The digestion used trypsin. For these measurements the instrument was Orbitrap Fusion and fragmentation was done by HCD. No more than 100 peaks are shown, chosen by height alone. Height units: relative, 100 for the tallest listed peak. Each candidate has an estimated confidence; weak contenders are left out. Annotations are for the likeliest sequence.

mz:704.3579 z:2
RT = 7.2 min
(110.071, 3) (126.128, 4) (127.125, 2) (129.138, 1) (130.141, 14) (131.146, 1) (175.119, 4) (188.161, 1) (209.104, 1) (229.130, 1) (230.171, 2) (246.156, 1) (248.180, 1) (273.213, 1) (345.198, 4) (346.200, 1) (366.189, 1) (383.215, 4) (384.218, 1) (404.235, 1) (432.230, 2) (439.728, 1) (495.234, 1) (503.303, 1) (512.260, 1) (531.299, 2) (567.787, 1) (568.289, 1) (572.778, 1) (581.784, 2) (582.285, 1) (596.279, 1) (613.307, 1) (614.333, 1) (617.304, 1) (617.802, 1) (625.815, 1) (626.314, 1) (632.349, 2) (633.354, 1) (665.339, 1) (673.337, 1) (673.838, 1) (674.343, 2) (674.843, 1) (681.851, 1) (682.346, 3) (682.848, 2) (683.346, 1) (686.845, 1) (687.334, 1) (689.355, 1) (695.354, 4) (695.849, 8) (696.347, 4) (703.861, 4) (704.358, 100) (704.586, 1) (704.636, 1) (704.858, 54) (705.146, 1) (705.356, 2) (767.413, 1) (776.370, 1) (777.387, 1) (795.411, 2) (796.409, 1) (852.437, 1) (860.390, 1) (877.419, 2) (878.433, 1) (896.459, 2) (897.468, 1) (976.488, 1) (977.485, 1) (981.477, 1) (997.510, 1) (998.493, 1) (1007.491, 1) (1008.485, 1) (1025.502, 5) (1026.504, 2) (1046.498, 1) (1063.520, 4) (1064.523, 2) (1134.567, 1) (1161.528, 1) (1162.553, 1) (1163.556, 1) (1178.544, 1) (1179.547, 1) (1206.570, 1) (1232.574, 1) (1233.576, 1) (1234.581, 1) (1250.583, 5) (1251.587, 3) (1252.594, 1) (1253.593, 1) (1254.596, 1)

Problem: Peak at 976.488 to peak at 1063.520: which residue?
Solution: The difference is 87.032, which corresponds to serine (S), residue mass 87.032.

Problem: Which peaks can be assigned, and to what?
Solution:
ion	m/z
y1 +R	175.119
y2 +A	246.156
y3 +H	383.215
y4 +E	512.260
y5 +T	613.307
y6 +Y	776.370
y7 +T	877.419
y8 +V	976.488
y9 +S	1063.520
b1 +(tmt)-D	345.198
b2 +S	432.230
b3 +V	531.299
b4 +T	632.349
b5 +Y	795.411
b6 +T	896.459
b7 +E	1025.502
b8 +H	1162.553
b8^2	581.784
b9^2 +A	617.304
y2-NH3	229.130
y3-NH3	366.189
y4-NH3	495.234
y5-NH3	596.279
y7-NH3	860.390
y9-NH3	1046.498
b4-H2O	614.333
b7-H2O	1007.491
b8-H2O^2	572.778
a2	404.235
a3	503.303
a5	767.413
a7	997.510
a8	1134.567
precursor-H2O^2	695.354
precursor-NH3^2	695.849
precursor^2	704.358
internal-HA	209.104
immonium H	110.071
cleaved tag	230.171
tag reporter	126.128
tag reporter	127.125
tag reporter	129.138
tag reporter	130.141
tag reporter	131.146
b1 isotope	346.200
y3 isotope	384.218
b8^2 isotope	582.285
b9^2 isotope	617.802
b4 isotope	633.354
precursor-NH3^2 isotope	696.347
precursor^2 isotope	704.858
precursor^2 2nd isotope	705.356
b5 isotope	796.409
b6 isotope	897.468
y8 isotope	977.485
b7 isotope	1026.504
y9 isotope	1064.523
b8 isotope	1163.556

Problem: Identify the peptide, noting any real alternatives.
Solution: (tmt)-DSVTYTEHAR
Estimated probability: 99%

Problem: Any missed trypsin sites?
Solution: The peptide contains none.

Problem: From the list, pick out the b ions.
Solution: b1, b2, b3, b4, b5, b6, b7, b8 and b9.

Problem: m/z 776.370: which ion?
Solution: The identity of the m/z 776.370 peak is y6: the last 6 residues (YTEHAR), charge 1+.